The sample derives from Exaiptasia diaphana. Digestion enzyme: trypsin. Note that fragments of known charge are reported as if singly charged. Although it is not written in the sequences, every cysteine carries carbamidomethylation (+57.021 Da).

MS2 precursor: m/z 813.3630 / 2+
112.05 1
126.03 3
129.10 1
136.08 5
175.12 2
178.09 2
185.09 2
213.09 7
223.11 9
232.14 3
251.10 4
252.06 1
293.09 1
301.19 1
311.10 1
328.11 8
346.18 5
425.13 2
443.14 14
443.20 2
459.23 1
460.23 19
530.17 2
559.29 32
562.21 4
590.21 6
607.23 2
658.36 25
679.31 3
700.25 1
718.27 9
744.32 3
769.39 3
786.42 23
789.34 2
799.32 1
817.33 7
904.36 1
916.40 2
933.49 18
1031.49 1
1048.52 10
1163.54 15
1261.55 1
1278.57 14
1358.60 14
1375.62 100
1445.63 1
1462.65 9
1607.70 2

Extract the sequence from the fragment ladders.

The uncharged mass of the precursor at m/z 813.3630 (2+) is 1624.711 Da.

y fragments, read from the C-terminus, starting with one water and one proton (19.018):
y1 175.12: +156.10 = R
y2 232.14: +57.02 = G
y3 346.18: +114.04 = N
y4 460.23: +114.05 = N
y5 559.29: +99.06 = V
y6 658.36: +99.07 = V
y7 786.42: +128.06 = Q
y8 933.49: +147.07 = F
y9 1048.52: +115.03 = D
y10 1163.54: +115.02 = D
y11 1278.57: +115.03 = D
y12 1375.62: +97.05 = P
y13 1462.65: +87.03 = S
How far from the last y ion to MH+? 163.07 = Y

It matches YSPDDDFQVVNNGR, which is 1624.712 Da by calculation.

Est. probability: 0.99
Ions assigned:
175.12 → y1
232.14 → y2
346.18 → y3
460.23 → y4
559.29 → y5
658.36 → y6
786.42 → y7
933.49 → y8
1048.52 → y9
1163.54 → y10
1278.57 → y11
1375.62 → y12
1462.65 → y13
251.10 → b2
443.20 → y4-17
769.39 → y7-17
1031.49 → y9-17
1261.55 → y11-17
1358.60 → y12-17
679.31 → y12-18^2+
1445.63 → y13-17
223.11 → a2
185.09 → int(SP)
213.09 → int(PD)
328.11 → int(PDD)
443.14 → int(PDDD)
590.21 → int(PDDDF)
718.27 → int(PDDDFQ)
136.08 → immonium Y